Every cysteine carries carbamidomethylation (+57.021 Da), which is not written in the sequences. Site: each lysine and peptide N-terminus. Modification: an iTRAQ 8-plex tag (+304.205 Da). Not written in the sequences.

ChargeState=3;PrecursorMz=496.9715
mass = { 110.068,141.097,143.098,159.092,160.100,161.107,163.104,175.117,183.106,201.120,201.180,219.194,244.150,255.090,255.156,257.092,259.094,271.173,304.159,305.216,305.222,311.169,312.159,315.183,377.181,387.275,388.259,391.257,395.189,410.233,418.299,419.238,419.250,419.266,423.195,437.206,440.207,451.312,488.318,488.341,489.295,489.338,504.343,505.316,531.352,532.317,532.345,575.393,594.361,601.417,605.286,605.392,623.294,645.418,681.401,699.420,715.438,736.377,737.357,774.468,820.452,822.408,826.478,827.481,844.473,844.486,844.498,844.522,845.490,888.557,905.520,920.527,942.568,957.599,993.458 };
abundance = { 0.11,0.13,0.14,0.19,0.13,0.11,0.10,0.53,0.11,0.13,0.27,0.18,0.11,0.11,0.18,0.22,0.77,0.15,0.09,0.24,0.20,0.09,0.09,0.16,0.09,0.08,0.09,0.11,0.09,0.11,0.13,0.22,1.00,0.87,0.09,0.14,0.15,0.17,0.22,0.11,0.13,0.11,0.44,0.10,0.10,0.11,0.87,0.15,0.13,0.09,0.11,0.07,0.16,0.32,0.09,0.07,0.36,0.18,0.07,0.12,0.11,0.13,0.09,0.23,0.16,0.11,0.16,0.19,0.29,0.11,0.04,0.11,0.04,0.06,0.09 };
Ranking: {"NLIENLTVLR": "secure, 99%"}
Chemical formula: C59[13C]7H117N18[15N]O19; Precursor error: -3.5 ppm; Explained intensity: 32%; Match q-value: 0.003; Protein match: Glucose-6-phosphate 1-dehydrogenase (Ahy_A06g027291, A0A445CN56); Residues: 810-819; Species: Arachis hypogaea; Neutral mass: 1487.893 Da
Fragment assignments: 175.12 y1 +R | 387.28 y3 +VL | 488.32 y4 +T | 715.44 y6 +NL | 844.49 y7 +E | 419.25 b1 +N | 532.35 b2 +L | 645.42 b3 +I | 774.47 b4 +E | 271.17 y2-NH3 | 826.48 y7-H2O | 391.26 a1 | 504.34 a2

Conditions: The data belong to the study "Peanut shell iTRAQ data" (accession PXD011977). Sample species: Arachis hypogaea. Sample details: run type: fraction series; material: shell; extract: high-pH reversed-phase peptide fraction; itraq channels: mixed treatment conditions. Protease for the digest: trypsin. The experiment used TripleTOF 5600 as its mass spectrometer.